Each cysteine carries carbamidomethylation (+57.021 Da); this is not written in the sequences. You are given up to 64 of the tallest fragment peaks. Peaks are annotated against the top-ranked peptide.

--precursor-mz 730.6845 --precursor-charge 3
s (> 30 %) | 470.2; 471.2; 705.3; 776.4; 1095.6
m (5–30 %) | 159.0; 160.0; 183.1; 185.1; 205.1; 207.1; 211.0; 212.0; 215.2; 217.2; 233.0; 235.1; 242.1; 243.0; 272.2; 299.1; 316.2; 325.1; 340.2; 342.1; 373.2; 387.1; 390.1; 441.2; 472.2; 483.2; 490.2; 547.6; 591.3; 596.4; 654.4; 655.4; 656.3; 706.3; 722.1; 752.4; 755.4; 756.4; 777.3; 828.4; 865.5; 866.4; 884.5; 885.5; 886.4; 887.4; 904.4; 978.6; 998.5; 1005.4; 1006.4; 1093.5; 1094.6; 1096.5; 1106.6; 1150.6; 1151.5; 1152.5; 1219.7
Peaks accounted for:
- 185.1: y1
- 207.1: a2
- 235.1: b2
- 272.2: y2
- 325.1: y3-H2O
- 490.2: y4
- 591.3: y5
- 705.3: y6
- 706.3: y6 M+1
- 776.4: y7
- 777.3: y7 M+1
- 886.4: y8-H2O
- 904.4: y8
- 978.6: y17^2+
- 1005.4: y9
- 1006.4: y9 M+1
- 1152.5: y10
Candidate: YAEDIFGELFTQANTFASR[+10.0083] (prob. 0.99)
Mods: a heavy SILAC label on R19; Formula: C93[13C]6H142N20[15N]4O32; Theoretical neutral mass: 2189.0305 Da; Source protein: Actin-binding protein WASF2 (WASF2, Q9Y6W5); Residues: 46-64; Stretches of unproven order: Y1-A2, E3-L9, F16-A17

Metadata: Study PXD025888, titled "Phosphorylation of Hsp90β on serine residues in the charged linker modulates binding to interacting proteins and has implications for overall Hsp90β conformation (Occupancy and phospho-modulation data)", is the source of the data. Origin (species): Homo sapiens. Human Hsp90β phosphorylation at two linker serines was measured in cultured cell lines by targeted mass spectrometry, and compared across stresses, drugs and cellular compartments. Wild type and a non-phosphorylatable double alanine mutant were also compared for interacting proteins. The experiment used Orbitrap Fusion as its mass spectrometer. Fragment m/z values are accurate only to about 0.5.